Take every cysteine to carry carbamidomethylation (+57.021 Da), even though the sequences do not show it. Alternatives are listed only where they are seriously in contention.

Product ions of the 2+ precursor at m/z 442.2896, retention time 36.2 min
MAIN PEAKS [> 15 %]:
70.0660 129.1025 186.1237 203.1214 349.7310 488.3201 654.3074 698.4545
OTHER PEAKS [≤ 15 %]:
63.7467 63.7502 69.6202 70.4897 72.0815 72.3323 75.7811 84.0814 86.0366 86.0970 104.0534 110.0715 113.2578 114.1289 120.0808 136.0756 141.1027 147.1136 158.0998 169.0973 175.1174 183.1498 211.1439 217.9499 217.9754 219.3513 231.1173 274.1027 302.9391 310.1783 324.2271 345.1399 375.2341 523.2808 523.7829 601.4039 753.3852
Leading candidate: GKPLILSR (very strong, 99%)
Modified residues: none | Elemental formula: C40H74N12O10 | Calculated monoisotopic mass: 882.5651 Da | Error: -0.5 ppm | Share of listed intensity explained: 43% | Cleavages seen: 5 of 7 | Protein match: MAX gene-associated protein (MGA, Q8IWI9)
Fragment matches: 175.1174 -> y1, 375.2341 -> y3, 488.3201 -> y4, 601.4039 -> y5, 698.4545 -> y6, 349.7310 -> y6^2, 186.1237 -> b2, 169.0973 -> b2-17, 324.2271 -> internal PLI, 70.0660 -> imm P, 84.0814 -> imm K-17, 86.0970 -> imm L/I

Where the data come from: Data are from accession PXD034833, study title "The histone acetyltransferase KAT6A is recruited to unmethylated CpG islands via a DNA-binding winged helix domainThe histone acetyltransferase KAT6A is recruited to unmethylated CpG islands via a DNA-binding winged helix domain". The material is from Homo sapiens. Sample conditions: strain: HEK293; material: cells; extract: FLAG immunoprecipitation. Digestion of the proteins employed trypsin. Instrument: Q Exactive HF; fragmentation: HCD.